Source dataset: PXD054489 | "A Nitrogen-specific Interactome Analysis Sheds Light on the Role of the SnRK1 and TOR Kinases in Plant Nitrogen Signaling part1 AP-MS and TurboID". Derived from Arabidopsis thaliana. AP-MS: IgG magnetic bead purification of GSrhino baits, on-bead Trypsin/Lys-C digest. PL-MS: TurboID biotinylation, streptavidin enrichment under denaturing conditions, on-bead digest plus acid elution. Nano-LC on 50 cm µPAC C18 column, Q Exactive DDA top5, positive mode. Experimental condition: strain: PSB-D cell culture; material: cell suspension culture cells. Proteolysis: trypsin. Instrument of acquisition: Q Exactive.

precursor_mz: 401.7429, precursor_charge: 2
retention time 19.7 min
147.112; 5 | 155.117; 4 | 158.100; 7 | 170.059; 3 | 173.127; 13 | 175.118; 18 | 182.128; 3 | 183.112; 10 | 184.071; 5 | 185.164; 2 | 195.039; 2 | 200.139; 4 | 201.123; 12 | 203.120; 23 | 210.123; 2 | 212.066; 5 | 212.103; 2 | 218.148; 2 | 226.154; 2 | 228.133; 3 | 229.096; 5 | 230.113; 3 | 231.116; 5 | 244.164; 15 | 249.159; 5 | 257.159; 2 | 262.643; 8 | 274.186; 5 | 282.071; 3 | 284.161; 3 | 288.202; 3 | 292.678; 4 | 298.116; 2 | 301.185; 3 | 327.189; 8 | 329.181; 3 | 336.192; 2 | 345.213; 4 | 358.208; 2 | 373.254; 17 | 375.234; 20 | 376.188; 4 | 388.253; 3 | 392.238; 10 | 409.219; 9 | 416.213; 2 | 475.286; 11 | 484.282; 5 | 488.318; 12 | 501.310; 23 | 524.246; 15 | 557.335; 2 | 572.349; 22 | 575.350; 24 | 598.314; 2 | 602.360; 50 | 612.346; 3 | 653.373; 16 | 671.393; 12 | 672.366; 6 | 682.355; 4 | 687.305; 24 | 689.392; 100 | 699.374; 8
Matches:
#1 ISTQVVR [50%]
#2 LSTQVVR [50%]
These differ only by I and L, which have the same mass.
Precursor neutral mass: 801.471 Da
Assignments for the leading candidate: 173.127 a2 | 175.118 y1 | 183.112 b2-H2O | 200.139 int. QV-CO | 201.123 b2 | 212.103 int. TQ-H2O | 228.133 int. QV | 230.113 int. TQ | 257.159 y2-NH3 | 274.186 y2 | 284.161 b3-H2O | 292.678 y5-H2O++ | 329.181 int. TQV | 336.192 y6-H2O++ | 373.254 y3 | 416.213 int. STQV | 484.282 y4-NH3 | 501.310 y4 | 602.360 y5 | 672.366 y6-NH3 | 689.392 y6